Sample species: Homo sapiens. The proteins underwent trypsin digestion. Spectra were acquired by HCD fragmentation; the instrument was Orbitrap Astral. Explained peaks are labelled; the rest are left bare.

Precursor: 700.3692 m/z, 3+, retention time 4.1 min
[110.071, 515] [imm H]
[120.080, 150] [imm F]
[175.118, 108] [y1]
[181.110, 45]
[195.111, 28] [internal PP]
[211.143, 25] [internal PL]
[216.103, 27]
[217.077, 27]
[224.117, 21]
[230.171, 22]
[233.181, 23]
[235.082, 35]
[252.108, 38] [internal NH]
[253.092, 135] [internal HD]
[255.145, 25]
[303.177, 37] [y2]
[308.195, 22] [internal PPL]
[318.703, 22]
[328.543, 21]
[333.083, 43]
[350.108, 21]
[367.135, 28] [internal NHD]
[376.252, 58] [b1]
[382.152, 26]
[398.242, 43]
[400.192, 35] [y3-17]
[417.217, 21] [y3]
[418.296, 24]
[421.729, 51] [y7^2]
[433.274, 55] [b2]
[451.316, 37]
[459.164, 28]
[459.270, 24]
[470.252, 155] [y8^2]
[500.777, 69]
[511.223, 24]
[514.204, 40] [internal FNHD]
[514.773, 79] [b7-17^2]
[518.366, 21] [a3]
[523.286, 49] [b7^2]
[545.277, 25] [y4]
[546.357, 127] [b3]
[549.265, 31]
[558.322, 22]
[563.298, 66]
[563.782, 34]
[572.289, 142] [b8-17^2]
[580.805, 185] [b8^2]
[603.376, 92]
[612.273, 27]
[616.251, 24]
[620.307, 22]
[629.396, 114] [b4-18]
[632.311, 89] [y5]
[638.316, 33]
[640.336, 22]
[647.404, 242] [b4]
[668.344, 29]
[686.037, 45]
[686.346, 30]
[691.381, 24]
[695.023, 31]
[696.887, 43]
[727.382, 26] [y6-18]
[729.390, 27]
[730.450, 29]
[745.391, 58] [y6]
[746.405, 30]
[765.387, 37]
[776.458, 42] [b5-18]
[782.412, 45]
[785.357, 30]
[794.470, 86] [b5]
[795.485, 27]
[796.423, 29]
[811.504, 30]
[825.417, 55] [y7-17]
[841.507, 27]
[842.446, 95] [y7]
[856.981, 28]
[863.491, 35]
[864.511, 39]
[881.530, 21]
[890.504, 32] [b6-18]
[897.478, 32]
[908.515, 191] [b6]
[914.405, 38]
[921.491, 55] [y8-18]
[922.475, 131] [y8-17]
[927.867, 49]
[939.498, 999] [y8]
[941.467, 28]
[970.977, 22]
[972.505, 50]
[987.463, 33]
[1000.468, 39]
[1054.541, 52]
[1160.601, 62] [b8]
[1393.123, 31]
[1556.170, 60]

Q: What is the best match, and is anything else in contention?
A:
- [TMTpro]-AGLTFNHDPPLSQNQR | confident

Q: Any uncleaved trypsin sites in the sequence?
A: None present.